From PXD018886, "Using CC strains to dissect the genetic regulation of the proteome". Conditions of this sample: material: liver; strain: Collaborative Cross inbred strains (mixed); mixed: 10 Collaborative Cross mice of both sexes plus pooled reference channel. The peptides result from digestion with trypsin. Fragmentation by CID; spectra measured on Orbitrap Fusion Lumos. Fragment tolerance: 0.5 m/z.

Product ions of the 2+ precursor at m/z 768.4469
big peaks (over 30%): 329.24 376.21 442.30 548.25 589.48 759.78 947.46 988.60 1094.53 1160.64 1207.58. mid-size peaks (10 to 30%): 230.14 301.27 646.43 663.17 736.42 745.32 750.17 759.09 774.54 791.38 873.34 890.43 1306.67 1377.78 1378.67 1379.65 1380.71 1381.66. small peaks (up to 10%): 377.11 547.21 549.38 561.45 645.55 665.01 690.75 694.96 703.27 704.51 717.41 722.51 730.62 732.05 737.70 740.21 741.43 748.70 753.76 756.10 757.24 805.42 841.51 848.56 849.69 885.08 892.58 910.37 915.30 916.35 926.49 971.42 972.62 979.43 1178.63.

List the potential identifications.
(tmt)-VM(ox)LVGDSGVGK(tmt) (prob. 0.85); else none of these (prob. 0.15)

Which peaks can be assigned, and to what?
376.21: y1; 1160.64: b10; 947.46: y8; 1207.58: y10; 329.24: b1; 759.78: precursor-H2O^2+; 589.48: y4; 745.32: b5; 301.27: a1; 791.38: y6; 377.11: y1 iso1; 717.41: a5; 848.56: y7; 561.45: a3

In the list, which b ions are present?
b1, b5 and b10.